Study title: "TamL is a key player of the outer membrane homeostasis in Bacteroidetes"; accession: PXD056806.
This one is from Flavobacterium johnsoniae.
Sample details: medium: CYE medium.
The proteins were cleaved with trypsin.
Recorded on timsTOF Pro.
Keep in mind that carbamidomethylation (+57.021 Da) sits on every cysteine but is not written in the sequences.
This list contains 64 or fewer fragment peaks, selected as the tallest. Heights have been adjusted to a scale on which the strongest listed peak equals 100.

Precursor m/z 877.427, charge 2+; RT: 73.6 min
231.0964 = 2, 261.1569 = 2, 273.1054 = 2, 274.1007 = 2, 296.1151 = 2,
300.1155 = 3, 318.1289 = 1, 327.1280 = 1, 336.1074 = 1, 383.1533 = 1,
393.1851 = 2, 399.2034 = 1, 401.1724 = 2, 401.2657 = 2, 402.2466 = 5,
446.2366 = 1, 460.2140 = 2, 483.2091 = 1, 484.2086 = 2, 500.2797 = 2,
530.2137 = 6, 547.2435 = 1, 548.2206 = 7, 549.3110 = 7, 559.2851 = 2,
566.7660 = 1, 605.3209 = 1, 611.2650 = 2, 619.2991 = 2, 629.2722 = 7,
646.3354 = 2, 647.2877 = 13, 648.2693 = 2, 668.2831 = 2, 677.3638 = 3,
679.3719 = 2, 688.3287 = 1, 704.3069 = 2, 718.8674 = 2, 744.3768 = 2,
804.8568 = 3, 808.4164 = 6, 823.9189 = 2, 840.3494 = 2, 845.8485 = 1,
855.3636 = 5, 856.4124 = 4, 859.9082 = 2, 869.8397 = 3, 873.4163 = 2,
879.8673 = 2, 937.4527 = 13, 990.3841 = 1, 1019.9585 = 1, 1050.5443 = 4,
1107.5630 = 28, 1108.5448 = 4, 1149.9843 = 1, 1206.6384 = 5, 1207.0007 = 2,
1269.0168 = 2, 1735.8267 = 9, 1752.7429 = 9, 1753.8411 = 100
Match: TN[Deamidated]TTEVGLEMQFLNR
Match confidence: high
Other possibilities: none
Modified residues: deamidation on N2; Molecular formula: C74H120N20O27S; Calculated monoisotopic mass: 1752.8353 Da; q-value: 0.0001; Protein: SusC-like TonB-dependent receptor (Fjoh_0403, A5FMY7); Location: 742-756; Taxon: Flavobacterium johnsoniae; Measured neutral mass: 1752.839 Da
Ions assigned: {"y3": 402.2466, "y4": 549.3110, "y5": 677.3638, "y6": 808.4164, "y7": 937.4527, "y8": 1050.5443, "y9": 1107.5630, "y10": 1206.6384, "y12++": 718.8674, "b3": 318.1289, "b5": 548.2206, "b6": 647.2877, "b7": 704.3069, "b3-H2O": 300.1155, "b4-H2O": 401.1724, "b5-H2O": 530.2137, "b6-H2O": 629.2722, "precursor": 1753.8411}